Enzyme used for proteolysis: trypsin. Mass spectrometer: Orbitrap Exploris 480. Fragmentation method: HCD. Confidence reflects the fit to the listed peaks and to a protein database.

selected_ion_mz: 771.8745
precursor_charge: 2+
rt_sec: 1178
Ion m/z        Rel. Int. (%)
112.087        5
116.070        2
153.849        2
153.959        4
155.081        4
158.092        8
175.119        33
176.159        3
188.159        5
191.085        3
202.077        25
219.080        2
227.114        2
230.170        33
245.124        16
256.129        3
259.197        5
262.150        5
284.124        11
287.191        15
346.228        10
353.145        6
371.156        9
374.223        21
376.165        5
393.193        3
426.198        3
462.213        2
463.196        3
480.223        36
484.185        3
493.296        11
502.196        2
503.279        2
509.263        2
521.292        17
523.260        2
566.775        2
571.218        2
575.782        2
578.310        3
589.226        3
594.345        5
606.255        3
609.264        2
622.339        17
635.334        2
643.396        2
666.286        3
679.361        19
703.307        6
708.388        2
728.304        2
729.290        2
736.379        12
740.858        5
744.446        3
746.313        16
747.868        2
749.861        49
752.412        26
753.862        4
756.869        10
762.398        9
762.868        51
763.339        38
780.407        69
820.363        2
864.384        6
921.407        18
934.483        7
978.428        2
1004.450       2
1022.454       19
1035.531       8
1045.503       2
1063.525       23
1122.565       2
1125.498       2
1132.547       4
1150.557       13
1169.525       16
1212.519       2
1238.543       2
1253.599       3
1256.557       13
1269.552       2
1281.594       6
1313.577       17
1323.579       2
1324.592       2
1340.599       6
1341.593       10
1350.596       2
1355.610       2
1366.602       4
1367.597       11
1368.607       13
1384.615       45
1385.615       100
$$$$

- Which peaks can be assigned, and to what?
  y1 +R: 175.119
y2 +S: 262.150
y4 +AM(ox): 480.223
y5 +E: 609.264
y6 +G: 666.286
y7 +P: 763.339
y8 +T: 864.384
y9 +G: 921.407
y10 +T: 1022.454
y11 +F: 1169.525
y12 +S: 1256.557
b1 +(tmt)-G: 287.191
b2 +S: 374.223
b3 +F: 521.292
b4 +T: 622.339
b5 +G: 679.361
b6 +T: 780.407
b8 +PG: 934.483
b9 +E: 1063.525
b11 +AM(ox): 1281.594
y1-NH3: 158.092
y2-NH3: 245.124
y4-H2O: 462.213
y4-NH3: 463.196
y7-NH3: 746.313
y10-H2O: 1004.450
y12-H2O: 1238.543
b3-H2O: 503.279
b6-H2O: 762.398
b9-H2O: 1045.503
a1: 259.197
a2: 346.228
a3: 493.296
a4: 594.345
a6: 752.412
a9: 1035.531
a11: 1253.599
precursor-H2O++: 762.868
internal-PG: 155.081
internal-AM(ox)-CO: 191.085
internal-AM(ox): 219.080
internal-GTP: 256.129
internal-PGE: 284.124
internal-PGEAM(ox): 502.196
internal-PGEAM(ox)S: 589.226
imm(R-NH3): 112.087
whole tag: 230.170

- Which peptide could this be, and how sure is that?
  (tmt)-GSFTGTPGEAM(ox)SR
Reliability: 99%

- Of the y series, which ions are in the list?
  y1, y2, y4, y5, y6, y7, y8, y9, y10, y11 and y12.

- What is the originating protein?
  ABC transporter permease (EG352_10470, A0A5R9PML6, Chryseobacterium indologenes), residues 111 to 123 (other genes whose proteins hold it: 1).

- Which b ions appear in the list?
  b1, b2, b3, b4, b5, b6, b8, b9 and b11.

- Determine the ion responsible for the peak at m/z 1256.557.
  m/z 1256.557, ion y12, the last 12 residues (SFTGTPGEAMSR), charge 1+.